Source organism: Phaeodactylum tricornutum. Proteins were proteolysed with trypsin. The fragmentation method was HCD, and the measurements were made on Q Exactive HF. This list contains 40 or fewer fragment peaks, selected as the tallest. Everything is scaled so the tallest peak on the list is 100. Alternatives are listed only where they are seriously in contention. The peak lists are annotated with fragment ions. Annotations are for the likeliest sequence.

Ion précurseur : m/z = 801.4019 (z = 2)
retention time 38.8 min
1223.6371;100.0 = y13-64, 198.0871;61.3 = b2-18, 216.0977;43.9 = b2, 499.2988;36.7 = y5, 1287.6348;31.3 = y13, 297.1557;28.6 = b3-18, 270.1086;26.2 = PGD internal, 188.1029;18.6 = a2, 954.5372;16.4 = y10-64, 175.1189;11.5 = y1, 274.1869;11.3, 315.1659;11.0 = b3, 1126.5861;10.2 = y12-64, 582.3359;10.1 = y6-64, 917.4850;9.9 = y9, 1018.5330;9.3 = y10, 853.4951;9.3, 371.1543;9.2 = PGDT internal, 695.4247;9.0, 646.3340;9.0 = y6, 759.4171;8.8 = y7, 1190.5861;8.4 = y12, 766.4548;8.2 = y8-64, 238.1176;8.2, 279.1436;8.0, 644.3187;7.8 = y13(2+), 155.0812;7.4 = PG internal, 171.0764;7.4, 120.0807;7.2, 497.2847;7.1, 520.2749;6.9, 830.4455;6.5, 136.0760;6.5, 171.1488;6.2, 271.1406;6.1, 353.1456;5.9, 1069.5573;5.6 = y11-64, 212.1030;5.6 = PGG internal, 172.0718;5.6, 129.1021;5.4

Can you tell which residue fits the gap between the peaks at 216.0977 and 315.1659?
The gap amounts to 99.0682; the matching residue is valine (V) at residue mass 99.0684.

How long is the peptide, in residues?
16 residues long.

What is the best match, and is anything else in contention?
1) NTVPGDTSALM(+15.99)PGGIR (prob. 99%)

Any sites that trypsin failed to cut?
No missed cleavages.

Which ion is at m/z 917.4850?
m/z 917.4850 is labelled y9, which refers to the last 9 residues (SALMPGGIR), charge 1+.

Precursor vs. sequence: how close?
Referenced to the computed m/z of 801.4012, the error is +0.8 ppm.

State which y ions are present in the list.
y1, y5, y6, y7, y9, y10, y12 and y13.